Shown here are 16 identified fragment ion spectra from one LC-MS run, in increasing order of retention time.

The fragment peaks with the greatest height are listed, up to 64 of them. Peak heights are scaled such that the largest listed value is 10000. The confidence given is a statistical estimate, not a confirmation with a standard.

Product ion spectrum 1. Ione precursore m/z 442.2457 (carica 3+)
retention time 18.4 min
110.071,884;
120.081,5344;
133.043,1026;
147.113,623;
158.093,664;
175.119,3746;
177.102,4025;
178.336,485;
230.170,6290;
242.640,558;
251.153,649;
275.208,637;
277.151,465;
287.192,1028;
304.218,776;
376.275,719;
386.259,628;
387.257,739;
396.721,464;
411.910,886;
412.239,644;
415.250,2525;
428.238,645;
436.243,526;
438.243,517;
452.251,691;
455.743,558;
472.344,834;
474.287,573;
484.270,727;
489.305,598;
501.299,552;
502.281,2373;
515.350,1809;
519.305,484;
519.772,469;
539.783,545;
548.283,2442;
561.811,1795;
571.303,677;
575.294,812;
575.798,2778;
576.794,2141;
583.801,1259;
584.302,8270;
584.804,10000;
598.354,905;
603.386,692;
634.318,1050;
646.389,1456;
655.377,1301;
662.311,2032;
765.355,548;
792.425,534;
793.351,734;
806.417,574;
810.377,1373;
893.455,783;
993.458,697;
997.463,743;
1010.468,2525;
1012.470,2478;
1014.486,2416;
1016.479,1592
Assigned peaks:
133.043: immonium C(cam)
158.093: y_1-NH3
175.119: y_1
230.170: cleaved tag
287.192: b_1
387.257: a_2
415.250: b_2
436.243: p-H2O 3+
455.743: y_5 2+
474.287: a_3
484.270: b_3-H2O
502.281: b_3
515.350: y_2-NH3
519.772: y_6 2+
634.318: a_4
646.389: y_3-NH3
662.311: b_4
765.355: a_5
793.351: b_5
806.417: y_4-NH3
893.455: y_5-NH3
Potential peptides:
1. (+229.16)-GQSC(+57.02)MK(+229.16)R [0.99]
Precursor error: -0.3 ppm
Explained intensity: 31%
Protein match: Low molecular weight phosphotyrosine protein phosphatase (ACP1, P24666)

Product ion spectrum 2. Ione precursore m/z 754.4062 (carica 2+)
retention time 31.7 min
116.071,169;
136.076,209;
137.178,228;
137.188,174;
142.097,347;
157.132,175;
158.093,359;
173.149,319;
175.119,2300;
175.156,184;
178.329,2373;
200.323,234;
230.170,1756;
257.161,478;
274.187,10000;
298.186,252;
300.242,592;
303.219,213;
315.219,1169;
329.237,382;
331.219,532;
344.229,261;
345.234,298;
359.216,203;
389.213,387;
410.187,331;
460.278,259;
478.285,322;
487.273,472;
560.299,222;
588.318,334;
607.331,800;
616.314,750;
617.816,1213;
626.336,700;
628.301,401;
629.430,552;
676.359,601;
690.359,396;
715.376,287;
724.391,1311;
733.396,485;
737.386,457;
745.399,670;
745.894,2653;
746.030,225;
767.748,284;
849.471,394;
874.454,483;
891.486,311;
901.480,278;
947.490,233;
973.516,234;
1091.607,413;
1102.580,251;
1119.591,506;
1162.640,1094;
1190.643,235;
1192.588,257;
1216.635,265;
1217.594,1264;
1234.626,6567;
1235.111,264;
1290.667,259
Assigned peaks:
158.093: y_1-NH3
175.119: y_1
230.170: cleaved tag
257.161: y_2-NH3
274.187: y_2
303.219: a_1
331.219: b_1
389.213: y_3
460.278: b_2-H2O
478.285: b_2
487.273: b_6-NH3 2+
560.299: b_7 2+
607.331: b_3
617.816: b_8 2+
745.399: p-H2O 2+
745.894: p-NH3 2+
874.454: b_5-NH3
891.486: b_5
901.480: y_7
973.516: b_6-NH3
1091.607: a_7
1102.580: b_7-NH3
1119.591: b_7
1217.594: b_8-NH3
1234.626: b_8
Potential peptides:
1. (+229.16)-TFEQRVEDVR [0.99]
Precursor error: -1.0 ppm
Explained intensity: 65%

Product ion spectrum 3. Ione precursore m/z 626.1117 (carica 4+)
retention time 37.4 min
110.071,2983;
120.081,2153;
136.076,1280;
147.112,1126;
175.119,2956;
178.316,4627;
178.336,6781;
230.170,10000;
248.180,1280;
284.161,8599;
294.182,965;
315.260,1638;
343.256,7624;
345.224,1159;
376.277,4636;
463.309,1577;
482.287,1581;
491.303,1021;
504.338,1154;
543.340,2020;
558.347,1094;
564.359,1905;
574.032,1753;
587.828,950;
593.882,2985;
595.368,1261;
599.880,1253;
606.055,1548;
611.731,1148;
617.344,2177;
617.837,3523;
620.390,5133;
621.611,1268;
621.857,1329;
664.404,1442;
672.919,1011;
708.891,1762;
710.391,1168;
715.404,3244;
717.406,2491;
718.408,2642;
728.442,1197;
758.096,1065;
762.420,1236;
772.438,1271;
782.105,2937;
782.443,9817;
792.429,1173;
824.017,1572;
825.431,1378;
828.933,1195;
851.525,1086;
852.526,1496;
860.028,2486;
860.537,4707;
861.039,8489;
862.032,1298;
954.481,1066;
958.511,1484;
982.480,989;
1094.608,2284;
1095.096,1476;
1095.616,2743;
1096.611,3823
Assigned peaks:
230.170: cleaved tag
376.277: y_1
504.338: y_2
543.340: b_5 2+
587.828: y_7 2+
599.880: b_6 2+
621.611: p-H2O 4+
621.857: p-NH3 4+
664.404: b_7 2+
708.891: y_9 2+
715.404: y_13 3+
728.442: b_8 2+
762.420: y_4
828.933: y_11-NH3 2+
Potential peptides:
1. (+229.16)-QK(+229.16)LQELEQQREEQK(+229.16) [0.90]
Precursor error: -1.6 ppm
Explained intensity: 20%
Protein match: A-kinase anchor protein 17A (AKAP17A, Q02040)

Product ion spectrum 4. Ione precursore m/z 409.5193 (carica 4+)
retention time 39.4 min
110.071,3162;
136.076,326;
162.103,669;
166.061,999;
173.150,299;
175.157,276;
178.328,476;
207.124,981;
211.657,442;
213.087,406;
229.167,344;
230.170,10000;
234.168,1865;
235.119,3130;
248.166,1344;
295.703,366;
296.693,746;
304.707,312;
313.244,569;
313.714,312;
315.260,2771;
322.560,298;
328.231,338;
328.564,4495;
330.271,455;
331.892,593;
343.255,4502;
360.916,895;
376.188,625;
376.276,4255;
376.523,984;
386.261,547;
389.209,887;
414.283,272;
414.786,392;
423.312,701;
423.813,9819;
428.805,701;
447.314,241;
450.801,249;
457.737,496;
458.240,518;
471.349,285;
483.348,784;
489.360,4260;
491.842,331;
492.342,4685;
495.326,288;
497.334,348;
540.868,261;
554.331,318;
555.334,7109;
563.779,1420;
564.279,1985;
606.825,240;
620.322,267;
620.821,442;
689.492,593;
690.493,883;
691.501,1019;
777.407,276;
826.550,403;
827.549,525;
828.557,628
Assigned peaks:
110.071: immonium H
207.124: internal PH-CO
213.087: internal PD
230.170: cleaved tag
235.119: internal PH
315.260: a_1
328.564: y_4 3+
343.255: b_1
360.916: y_5 3+
376.276: y_1
423.813: y_3 2+
471.349: y_2-H2O
489.360: y_2
492.342: y_4 2+
495.326: internal HK(+229.16)
540.868: y_5 2+
555.334: b_3
Potential peptides:
1. (+229.16)-IPDPHK(+229.16)LK(+229.16) [0.99]
Precursor error: -0.4 ppm
Explained intensity: 69%
Protein match: Oxaloacetate tautomerase FAHD1, mitochondrial (FAHD1, Q6P587)

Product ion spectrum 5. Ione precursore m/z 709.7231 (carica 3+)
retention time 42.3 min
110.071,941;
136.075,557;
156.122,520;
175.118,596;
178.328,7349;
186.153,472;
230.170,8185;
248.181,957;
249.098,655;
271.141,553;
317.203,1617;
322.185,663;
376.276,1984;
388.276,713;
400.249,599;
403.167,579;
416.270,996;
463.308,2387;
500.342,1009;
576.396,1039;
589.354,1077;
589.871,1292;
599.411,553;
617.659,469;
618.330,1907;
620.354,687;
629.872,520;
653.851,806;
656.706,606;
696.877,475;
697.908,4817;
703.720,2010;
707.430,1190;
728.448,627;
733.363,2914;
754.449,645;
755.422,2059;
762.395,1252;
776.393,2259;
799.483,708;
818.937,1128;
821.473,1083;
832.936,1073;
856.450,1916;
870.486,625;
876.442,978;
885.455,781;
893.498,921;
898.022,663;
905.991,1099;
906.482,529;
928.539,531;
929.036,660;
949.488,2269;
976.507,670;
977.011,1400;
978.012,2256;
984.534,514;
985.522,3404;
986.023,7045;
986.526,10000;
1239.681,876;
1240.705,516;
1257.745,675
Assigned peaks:
230.170: cleaved tag
317.203: b_1
376.276: y_1
388.276: a_2
416.270: b_2
463.308: y_2
576.396: y_3
589.871: y_6 2+
618.330: b_4
653.851: b_8 2+
697.908: y_8 2+
703.720: p-H2O 3+
707.430: y_4
733.363: b_5
755.422: y_9 2+
776.393: b_10 2+
821.473: y_5
832.936: b_11 2+
856.450: y_11 2+
876.442: b_12 2+
905.991: y_12 2+
Potential peptides:
1. (+229.16)-SVSDDSEK(+229.16)NMISK(+229.16) [0.99]
Precursor error: -1.1 ppm
Explained intensity: 42%
Protein match: Cullin-3 (CUL3, Q13618)

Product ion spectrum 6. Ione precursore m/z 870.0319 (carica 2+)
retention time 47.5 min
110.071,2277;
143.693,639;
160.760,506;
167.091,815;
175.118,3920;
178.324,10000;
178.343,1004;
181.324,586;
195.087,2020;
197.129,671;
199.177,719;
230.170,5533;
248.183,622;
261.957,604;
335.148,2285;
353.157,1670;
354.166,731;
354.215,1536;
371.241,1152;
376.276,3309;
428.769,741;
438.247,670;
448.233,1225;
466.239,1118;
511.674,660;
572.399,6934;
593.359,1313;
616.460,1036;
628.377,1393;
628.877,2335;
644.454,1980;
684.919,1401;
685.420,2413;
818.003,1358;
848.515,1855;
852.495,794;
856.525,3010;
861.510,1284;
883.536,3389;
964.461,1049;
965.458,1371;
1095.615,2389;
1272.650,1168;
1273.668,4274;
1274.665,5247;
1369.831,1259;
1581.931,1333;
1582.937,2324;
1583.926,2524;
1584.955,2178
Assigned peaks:
175.118: y_1
230.170: cleaved tag
354.215: y_3-NH3
371.241: y_3
616.460: a_2
628.377: b_8 2+
644.454: b_2
684.919: b_9 2+
856.525: b_4
861.510: p-NH3 2+
883.536: y_8
1095.615: y_10
Potential peptides:
1. (+229.16)-GK(+229.16)PDLNTALPVR [0.90]
Precursor error: -0.8 ppm
Explained intensity: 28%
Protein match: Methyl-CpG-binding domain protein 3 (MBD3, O95983)

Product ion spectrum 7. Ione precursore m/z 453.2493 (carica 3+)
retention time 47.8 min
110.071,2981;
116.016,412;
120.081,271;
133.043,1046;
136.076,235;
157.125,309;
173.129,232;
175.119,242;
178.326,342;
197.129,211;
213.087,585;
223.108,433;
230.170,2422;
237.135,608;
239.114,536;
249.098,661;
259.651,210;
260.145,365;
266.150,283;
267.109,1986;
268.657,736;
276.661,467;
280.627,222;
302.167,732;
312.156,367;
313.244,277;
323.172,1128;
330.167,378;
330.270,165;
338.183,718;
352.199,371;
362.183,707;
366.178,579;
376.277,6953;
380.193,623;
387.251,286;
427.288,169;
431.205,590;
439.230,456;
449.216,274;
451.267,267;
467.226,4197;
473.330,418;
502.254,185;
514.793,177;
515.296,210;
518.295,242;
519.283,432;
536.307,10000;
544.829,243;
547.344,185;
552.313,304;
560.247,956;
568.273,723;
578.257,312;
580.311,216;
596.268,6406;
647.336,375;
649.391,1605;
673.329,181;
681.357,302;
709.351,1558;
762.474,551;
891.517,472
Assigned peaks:
110.071: immonium H
133.043: immonium C(cam)
213.087: b_2-H2O
230.170: cleaved tag
237.135: internal VH
239.114: internal HE-CO
249.098: internal HE-H2O
260.145: y_2-NH3 2+
267.109: internal HE
268.657: y_2 2+
312.156: b_3-H2O
330.167: b_3
338.183: internal TVH
362.183: internal HEI-H2O
366.178: internal VHE
376.277: y_1
380.193: internal HEI
439.230: a_4
449.216: b_4-H2O
467.226: b_4
514.793: y_6 2+
515.296: y_6 2+ isotope
518.295: y_2-H2O
519.283: y_2-NH3
536.307: y_2
568.273: a_5
578.257: b_5-H2O
596.268: b_5
649.391: y_3
681.357: a_6
709.351: b_6
762.474: y_4
891.517: y_5
Potential peptides:
1. (+42.01)-STVHEILC(+57.02)K(+229.16) [0.99]
Precursor error: -1.0 ppm
Explained intensity: 82%

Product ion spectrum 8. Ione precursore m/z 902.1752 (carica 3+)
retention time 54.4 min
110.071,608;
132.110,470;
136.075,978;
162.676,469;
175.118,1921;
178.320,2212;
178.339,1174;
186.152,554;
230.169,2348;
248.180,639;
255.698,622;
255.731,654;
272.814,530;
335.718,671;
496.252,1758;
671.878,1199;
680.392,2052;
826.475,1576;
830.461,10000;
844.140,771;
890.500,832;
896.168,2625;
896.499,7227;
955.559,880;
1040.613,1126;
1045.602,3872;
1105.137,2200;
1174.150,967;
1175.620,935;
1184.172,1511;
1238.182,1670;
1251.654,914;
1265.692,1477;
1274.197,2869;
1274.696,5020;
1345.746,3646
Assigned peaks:
136.075: immonium Y
175.118: y_1
230.169: cleaved tag
496.252: y_4
671.878: b_9-NH3 2+
680.392: b_9 2+
826.475: b_12-NH3 2+
830.461: y_15 2+
896.168: p-H2O 3+
896.499: p-NH3 3+
955.559: b_14 2+
1040.613: b_16 2+
1045.602: b_6
1105.137: b_17 2+
1174.150: y_20 2+
1184.172: b_19 2+
1265.692: b_20 2+
1345.746: y_12
Potential peptides:
1. (+229.16)-QK(+229.16)ASGDSARPVLLQVAESAYR [0.90]
Precursor error: -1.3 ppm
Explained intensity: 69%
Protein match: Electrogenic aspartate/glutamate antiporter SLC25A13, mitochondrial (SLC25A13, Q9UJS0)

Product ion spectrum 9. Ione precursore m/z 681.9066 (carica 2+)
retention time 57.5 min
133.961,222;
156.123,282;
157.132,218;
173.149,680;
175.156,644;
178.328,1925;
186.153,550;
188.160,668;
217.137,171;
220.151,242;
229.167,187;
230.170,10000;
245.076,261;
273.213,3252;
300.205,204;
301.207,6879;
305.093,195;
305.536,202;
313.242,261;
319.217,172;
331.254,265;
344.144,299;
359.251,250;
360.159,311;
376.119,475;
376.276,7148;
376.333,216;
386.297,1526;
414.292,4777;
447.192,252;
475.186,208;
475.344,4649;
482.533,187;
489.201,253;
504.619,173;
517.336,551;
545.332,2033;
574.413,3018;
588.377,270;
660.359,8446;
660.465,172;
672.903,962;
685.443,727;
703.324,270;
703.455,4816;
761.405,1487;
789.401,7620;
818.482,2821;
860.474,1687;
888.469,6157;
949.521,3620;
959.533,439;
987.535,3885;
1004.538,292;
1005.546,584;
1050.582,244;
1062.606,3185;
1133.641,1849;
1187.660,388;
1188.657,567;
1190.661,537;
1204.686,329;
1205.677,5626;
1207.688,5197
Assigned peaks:
230.170: cleaved tag
245.076: internal DE
273.213: a_1
301.207: b_1
344.144: internal DEV
359.251: y_1-NH3
360.159: internal LMD
376.119: internal MDE
376.276: y_1
386.297: a_2
414.292: b_2
475.186: internal MDEV
475.344: y_2
489.201: internal LMDE
517.336: a_3
545.332: b_3
574.413: y_3
660.359: b_4
672.903: p-H2O 2+
685.443: y_4-H2O
703.455: y_4
761.405: a_5
789.401: b_5
818.482: y_5
860.474: a_6
888.469: b_6
949.521: y_6
987.535: b_7
1062.606: y_7
Potential peptides:
1. (+229.16)-ALMDEVVK(+229.16) [0.99]
Precursor error: -0.6 ppm
Explained intensity: 79%
Protein match: Phosphoglycerate kinase 1 (PGK1, P00558)

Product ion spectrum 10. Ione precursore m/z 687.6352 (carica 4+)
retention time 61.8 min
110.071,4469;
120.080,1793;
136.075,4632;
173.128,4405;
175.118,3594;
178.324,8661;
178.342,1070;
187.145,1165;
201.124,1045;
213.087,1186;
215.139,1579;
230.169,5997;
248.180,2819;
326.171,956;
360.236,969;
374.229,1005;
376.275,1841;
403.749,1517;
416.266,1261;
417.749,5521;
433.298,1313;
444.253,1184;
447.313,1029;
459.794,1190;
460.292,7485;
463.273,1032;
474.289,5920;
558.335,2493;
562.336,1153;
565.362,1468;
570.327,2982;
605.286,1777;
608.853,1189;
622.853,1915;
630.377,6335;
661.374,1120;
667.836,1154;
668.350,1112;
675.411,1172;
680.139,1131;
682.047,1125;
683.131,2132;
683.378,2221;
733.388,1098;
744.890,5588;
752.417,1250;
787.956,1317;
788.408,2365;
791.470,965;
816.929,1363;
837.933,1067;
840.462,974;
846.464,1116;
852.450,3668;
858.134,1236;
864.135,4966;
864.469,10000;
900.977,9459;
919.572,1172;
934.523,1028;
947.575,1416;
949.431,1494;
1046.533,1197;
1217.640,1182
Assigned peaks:
175.118: y_1
230.169: cleaved tag
374.229: b_2 2+
416.266: y_5 2+
417.749: b_3 2+
474.289: b_4 2+
558.335: b_6 2+
622.853: b_7 2+
630.377: y_9 2+
683.131: p-H2O 4+
683.378: p-NH3 4+
744.890: b_9 2+
752.417: y_11 2+
788.408: b_10 2+
816.929: y_12 2+
837.933: b_11 2+
852.450: y_13 2+
900.977: y_14 2+
919.572: a_4
947.575: b_4
Potential peptides:
1. (+229.16)-K(+229.16)C(+57.02)SLPAEEDSVLEK(+229.16)LGER [0.99]
Precursor error: -1.0 ppm
Explained intensity: 41%
Protein match: Microtubule-associated protein 4 (MAP4, P27816)

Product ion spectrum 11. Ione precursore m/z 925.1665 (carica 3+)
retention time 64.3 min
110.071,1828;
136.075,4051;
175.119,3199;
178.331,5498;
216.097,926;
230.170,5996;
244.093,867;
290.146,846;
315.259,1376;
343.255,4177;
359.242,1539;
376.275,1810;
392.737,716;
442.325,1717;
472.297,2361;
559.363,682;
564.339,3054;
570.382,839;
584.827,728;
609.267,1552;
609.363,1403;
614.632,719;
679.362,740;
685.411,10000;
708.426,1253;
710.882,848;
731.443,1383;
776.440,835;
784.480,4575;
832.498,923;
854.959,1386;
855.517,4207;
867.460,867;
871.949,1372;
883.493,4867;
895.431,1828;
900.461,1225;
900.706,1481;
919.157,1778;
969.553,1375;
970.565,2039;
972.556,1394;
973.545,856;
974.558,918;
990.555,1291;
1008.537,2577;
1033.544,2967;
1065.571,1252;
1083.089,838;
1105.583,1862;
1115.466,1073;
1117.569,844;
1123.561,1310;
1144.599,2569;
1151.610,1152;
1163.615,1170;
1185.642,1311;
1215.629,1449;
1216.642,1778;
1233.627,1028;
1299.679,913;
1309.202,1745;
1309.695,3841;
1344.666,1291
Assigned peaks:
110.071: immonium H
230.170: cleaved tag
315.259: a_1
343.255: b_1
359.242: y_1-NH3
376.275: y_1
472.297: b_2
564.339: y_3
609.363: b_3
679.362: y_4
708.426: b_4
776.440: b_9 2+
854.959: y_11 2+
883.493: b_11 2+
895.431: y_6
919.157: p-H2O 3+
974.558: b_13-H2O 2+
1008.537: y_7
1033.544: y_14 2+
1065.571: b_7
1083.089: y_15 2+
1105.583: b_15 2+
1123.561: y_8
1151.610: y_16 2+
Potential peptides:
1. (+229.16)-LEHVVEEEK(+229.16)VDISEDGMK(+229.16) [0.99]
Precursor error: -1.7 ppm
Explained intensity: 40%
Protein match: Replication factor C subunit 5 (RFC5, P40937)

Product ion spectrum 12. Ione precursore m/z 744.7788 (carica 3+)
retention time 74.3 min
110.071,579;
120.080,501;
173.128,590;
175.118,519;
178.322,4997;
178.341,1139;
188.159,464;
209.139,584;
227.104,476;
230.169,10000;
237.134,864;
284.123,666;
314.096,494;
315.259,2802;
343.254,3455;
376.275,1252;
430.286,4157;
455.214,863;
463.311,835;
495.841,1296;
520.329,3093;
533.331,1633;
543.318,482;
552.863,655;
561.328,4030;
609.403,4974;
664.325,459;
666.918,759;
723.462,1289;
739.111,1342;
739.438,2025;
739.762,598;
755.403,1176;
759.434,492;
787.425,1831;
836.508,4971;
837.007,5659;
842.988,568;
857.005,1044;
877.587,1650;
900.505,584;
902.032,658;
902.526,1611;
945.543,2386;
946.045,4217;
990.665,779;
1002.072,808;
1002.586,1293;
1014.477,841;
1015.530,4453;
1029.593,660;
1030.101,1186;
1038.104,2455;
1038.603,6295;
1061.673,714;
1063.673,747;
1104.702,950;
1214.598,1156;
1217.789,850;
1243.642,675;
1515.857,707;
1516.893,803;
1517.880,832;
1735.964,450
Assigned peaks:
227.104: internal PE
230.169: cleaved tag
315.259: a_1
343.254: b_1
376.275: y_1
430.286: b_2
455.214: internal PEID
463.311: y_2
495.841: y_5 2+
520.329: y_3
533.331: a_3
543.318: b_3-H2O
552.863: y_6 2+
561.328: b_3
609.403: y_7 2+
666.918: y_8 2+
723.462: y_9 2+
739.111: p-NH3 3+
787.425: b_5
836.508: y_11 2+
837.007: y_11 2+ isotope
857.005: b_11 2+
877.587: y_4
900.505: b_6
902.032: y_12 2+
945.543: y_13 2+
946.045: y_13 2+ isotope
990.665: y_5
1015.530: b_7
1104.702: y_6
1217.789: y_7
Potential peptides:
1. (+229.16)-ISMPEIDLNLK(+229.16)GSK(+229.16) [0.99]
Precursor error: -1.0 ppm
Explained intensity: 66%
Protein match: Neuroblast differentiation-associated protein AHNAK (AHNAK, Q09666)

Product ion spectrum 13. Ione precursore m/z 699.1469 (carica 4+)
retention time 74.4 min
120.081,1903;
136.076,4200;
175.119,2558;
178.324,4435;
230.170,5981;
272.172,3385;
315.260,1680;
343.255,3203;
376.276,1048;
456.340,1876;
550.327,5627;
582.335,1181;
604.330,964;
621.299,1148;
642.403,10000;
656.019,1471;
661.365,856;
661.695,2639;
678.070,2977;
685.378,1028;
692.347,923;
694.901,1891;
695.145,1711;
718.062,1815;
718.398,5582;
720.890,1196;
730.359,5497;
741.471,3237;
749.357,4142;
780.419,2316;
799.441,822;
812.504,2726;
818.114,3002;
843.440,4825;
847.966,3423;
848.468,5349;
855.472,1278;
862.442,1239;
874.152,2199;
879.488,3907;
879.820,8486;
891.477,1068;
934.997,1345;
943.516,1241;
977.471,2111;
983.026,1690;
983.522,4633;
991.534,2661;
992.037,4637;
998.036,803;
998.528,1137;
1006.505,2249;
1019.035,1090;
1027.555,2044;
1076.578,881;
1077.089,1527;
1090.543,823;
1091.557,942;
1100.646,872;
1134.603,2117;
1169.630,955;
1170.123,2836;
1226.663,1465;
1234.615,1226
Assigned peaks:
120.081: immonium F
136.076: immonium Y
175.119: y_1
230.170: cleaved tag
315.260: a_1
343.255: b_1
456.340: b_2
550.327: y_7 2+
642.403: b_4
661.365: y_15 3+
694.901: p-NH3 4+
718.062: y_17 3+
741.471: b_5
812.504: b_6
847.966: b_14 2+
848.468: b_14 2+ isotope
855.472: y_12-NH3 2+
983.026: y_15-NH3 2+
991.534: y_15 2+
992.037: y_15 2+ isotope
1076.578: y_17 2+
1077.089: y_17 2+ isotope
1169.630: y_19 2+
Potential peptides:
1. (+229.16)-LIADVAPSAIRENDIK(+229.16)SYFGR [0.90]
Precursor error: -0.2 ppm
Explained intensity: 43%
Protein match: Flap endonuclease 1 (FEN1, P39748)

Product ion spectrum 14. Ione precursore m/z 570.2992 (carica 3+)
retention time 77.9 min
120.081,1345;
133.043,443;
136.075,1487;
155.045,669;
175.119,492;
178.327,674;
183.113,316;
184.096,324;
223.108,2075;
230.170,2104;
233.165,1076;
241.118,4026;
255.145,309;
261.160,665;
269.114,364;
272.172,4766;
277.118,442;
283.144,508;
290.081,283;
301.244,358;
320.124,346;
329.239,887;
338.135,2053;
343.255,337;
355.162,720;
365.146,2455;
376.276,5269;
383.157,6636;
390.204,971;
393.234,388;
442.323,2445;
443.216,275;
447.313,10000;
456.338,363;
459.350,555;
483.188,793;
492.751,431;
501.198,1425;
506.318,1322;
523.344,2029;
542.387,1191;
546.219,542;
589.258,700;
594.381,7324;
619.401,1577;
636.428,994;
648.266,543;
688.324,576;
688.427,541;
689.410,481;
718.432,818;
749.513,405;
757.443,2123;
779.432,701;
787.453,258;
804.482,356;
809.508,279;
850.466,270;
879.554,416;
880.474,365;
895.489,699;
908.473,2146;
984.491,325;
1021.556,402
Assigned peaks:
133.043: immonium C(cam)
136.075: immonium Y
175.119: y_1
230.170: cleaved tag
255.145: y_2-NH3
272.172: y_2
393.234: b_1
506.318: b_2
589.258: y_5
619.401: b_3
688.324: y_6
779.432: b_4
880.474: a_5
908.473: b_5
1021.556: b_6
Potential peptides:
1. (+229.16)-YLLC(+57.02)ELVSDDPR [0.99]
Precursor error: +3.1 ppm
Explained intensity: 21%
Protein match: Ribonuclease P/MRP protein subunit POP5 (POP5, Q969H6)

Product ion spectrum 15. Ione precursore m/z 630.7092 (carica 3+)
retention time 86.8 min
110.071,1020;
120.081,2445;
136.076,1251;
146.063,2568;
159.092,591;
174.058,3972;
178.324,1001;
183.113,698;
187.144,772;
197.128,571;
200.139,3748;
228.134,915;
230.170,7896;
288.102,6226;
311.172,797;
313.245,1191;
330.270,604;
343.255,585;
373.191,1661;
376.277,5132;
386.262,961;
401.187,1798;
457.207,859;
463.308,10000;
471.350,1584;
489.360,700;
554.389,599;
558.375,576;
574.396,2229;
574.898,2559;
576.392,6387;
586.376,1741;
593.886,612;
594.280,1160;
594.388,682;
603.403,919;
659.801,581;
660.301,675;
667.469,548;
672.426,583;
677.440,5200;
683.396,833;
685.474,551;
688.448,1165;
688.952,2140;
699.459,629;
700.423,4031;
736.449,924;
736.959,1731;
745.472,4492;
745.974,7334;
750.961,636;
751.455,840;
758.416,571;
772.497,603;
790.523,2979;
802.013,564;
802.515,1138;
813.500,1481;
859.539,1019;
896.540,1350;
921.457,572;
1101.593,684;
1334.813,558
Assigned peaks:
146.063: a_1
174.058: b_1
200.139: internal NI-CO
228.134: internal NI
230.170: cleaved tag
288.102: b_2
373.191: a_3
376.277: y_1
401.187: b_3
457.207: internal NIND
463.308: y_2
471.350: internal LK(+229.16)
574.396: y_6 2+
574.898: y_6 2+ isotope
576.392: y_3
586.376: internal DLK(+229.16)
677.440: y_4
688.448: y_8 2+
699.459: internal DLK(+229.16)L
700.423: internal NDLK(+229.16)
736.959: y_9-NH3 2+
745.472: y_9 2+
745.974: y_9 2+ isotope
790.523: y_5
802.013: y_10 2+
Potential peptides:
1. (+42.01)-MNINDLK(+229.16)LTLSK(+229.16) [0.99]
Precursor error: -0.2 ppm
Explained intensity: 72%
Protein match: UDP-N-acetylhexosamine pyrophosphorylase (UAP1, Q16222)

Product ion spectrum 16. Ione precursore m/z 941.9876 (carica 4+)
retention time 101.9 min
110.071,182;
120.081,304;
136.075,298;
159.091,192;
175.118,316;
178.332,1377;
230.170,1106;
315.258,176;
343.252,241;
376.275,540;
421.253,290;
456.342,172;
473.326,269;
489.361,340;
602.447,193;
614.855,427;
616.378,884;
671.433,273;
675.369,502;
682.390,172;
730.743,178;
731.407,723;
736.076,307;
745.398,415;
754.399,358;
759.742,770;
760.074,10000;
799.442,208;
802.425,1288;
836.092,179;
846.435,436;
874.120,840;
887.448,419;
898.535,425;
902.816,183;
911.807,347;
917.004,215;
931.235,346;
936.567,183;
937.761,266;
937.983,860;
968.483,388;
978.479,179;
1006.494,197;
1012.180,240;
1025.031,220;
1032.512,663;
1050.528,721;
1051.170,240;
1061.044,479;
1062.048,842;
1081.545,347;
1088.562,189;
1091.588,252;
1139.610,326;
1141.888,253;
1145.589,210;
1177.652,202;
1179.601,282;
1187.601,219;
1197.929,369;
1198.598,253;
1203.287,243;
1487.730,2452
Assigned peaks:
136.075: immonium Y
159.091: immonium W
175.118: y_1
230.170: cleaved tag
315.258: a_1
343.252: b_1
456.342: b_2
614.855: b_8 2+
616.378: y_5
671.433: b_4
675.369: internal DAK(+229.16)M
731.407: y_6
760.074: b_15 3+
802.425: b_11 2+
836.092: b_17 3+
846.435: y_7
874.120: b_18 3+
887.448: internal PDAK(+229.16)MD
911.807: b_19 3+
1012.180: b_21 3+
1032.512: y_8
1050.528: b_22 3+
1081.545: y_16 2+
1139.610: b_15 2+
1145.589: y_9
1179.601: b_16-NH3 2+
1187.601: y_18 2+
1487.730: y_12
Potential peptides:
1. (+229.16)-LLNTWTNRYPDAK(+229.16)MDPMNIWDDIITNR [0.99]
Precursor error: -0.2 ppm
Explained intensity: 66%
Protein match: DNA-dependent protein kinase catalytic subunit (PRKDC, P78527)

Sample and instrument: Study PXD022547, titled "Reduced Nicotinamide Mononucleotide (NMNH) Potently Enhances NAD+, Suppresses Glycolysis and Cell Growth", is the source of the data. The origin of the sample is Homo sapiens. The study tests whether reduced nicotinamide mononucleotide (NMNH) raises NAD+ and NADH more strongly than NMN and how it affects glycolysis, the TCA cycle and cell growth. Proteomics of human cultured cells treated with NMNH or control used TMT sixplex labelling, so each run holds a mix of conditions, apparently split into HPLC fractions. Conditions of this sample: material: cultured cells. Protease for the digest: trypsin. Instrument: Orbitrap Fusion Lumos; fragmentation: HCD.